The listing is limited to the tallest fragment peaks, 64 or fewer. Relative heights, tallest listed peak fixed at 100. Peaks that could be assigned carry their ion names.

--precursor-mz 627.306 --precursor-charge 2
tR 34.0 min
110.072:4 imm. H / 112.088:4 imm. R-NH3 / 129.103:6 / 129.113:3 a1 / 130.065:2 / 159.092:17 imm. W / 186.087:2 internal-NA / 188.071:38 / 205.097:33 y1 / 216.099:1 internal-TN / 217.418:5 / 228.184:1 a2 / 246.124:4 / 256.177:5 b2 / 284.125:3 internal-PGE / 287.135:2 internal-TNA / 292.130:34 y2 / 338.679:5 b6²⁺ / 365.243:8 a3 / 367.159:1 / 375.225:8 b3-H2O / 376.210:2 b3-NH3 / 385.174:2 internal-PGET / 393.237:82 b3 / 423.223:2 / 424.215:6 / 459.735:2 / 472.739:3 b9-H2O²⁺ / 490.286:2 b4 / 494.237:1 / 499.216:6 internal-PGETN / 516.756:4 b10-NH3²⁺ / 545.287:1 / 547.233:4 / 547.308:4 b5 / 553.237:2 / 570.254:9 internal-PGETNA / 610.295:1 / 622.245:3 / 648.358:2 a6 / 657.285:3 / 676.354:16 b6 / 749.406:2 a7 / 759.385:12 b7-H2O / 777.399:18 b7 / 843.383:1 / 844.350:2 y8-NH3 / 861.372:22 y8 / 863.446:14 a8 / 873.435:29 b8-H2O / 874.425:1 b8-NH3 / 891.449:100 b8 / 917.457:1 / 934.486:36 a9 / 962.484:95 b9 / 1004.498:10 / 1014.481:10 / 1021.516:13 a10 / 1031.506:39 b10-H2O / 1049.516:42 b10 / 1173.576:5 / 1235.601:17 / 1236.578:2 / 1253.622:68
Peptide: RVHPGETNASW (secure)
Modified residues: none
Intensity explained: 78%
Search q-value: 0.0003
Taxon: Homo sapiens
Measured neutral mass: 1252.597 Da
Residues whose order the peaks leave open: R1-V2

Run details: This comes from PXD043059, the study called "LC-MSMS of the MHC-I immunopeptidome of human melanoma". Sample origin: Homo sapiens. Recorded for this sample: extract: MHC class I immunoprecipitated peptides. Take into account that no protease digestion was applied to these peptides. Note that the instrument was orbitrap.